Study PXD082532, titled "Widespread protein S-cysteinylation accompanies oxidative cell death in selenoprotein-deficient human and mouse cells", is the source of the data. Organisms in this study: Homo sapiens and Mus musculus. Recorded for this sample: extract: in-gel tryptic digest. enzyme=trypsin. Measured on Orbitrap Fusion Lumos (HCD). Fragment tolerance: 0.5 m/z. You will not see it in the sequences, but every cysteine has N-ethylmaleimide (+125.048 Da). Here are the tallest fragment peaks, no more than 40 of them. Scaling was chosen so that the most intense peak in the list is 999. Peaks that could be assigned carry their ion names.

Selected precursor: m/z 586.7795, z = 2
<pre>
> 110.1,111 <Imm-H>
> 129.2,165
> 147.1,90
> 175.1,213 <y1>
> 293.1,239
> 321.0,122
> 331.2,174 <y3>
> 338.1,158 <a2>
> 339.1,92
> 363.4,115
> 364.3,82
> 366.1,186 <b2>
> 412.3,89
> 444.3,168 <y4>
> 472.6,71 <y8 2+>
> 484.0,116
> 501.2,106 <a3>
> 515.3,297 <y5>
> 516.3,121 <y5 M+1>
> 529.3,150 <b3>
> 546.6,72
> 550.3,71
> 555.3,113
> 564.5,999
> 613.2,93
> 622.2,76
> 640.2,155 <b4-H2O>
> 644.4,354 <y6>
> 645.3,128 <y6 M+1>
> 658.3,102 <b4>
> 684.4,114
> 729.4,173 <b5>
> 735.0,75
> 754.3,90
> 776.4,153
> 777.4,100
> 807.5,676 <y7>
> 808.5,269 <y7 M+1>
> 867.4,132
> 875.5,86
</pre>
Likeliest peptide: CHYEALGVR
Match confidence: 99%
Monoisotopic mass: 1171.5444 Da
Precursor error: +0.0 ppm
Matched intensity: 52%
Backbone bonds with an ion: 7 of 8
Order not shown by the fragments: G7-V8